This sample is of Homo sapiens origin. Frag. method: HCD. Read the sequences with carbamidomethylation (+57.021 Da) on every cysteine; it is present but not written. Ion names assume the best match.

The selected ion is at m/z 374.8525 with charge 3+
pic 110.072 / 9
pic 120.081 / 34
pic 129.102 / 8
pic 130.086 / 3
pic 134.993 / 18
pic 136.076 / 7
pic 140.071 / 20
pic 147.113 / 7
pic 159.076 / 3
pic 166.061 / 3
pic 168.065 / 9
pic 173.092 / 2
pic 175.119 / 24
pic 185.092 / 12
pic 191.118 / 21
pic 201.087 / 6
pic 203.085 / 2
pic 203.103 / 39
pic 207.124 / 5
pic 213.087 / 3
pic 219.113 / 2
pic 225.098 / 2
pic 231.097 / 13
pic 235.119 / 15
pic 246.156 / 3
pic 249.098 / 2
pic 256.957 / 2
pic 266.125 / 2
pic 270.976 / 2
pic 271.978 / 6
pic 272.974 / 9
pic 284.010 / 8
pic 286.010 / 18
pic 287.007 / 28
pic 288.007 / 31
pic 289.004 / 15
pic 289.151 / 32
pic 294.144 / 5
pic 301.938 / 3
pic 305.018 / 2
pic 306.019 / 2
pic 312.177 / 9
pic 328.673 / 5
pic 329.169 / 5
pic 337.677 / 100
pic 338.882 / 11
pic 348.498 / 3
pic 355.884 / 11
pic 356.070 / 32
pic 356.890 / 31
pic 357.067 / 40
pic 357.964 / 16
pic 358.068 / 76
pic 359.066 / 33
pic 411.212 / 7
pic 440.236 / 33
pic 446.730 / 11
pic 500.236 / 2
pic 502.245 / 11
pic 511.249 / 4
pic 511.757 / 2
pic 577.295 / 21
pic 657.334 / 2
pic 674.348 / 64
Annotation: 175.119 is y1 +R, 312.177 is y2 +H, 440.236 is y3 +Q, 577.295 is y4 +H, 289.151 is y4++, 674.348 is y5 +P, 337.677 is y5++, 411.212 is y6++ +F, 446.730 is y7++ +A, 511.249 is y8++ +E, 231.097 is b2 +TE, 502.245 is y8-H2O++, 213.087 is b2-H2O, 203.103 is a2, 173.092 is int. EA-CO, 191.118 is int. AF-CO, 201.087 is int. EA, 207.124 is int. PH-CO, 219.113 is int. AF, 235.119 is int. PH, 266.125 is int. HQ, 500.236 is int. PHQH, 110.072 is immonium H, 120.081 is immonium F
Putative peptide: TEAFPHQHR 0.99
Formula: C49H71N17O14 | Mass error: -0.9 ppm | Explained intensity: 49% | Backbone bonds with an ion: 8 of 8 | From protein: Paired amphipathic helix protein Sin3a (SIN3A, Q96ST3) | Position in protein: 24-32 | Species: Homo sapiens | Observed mass: 1121.536 Da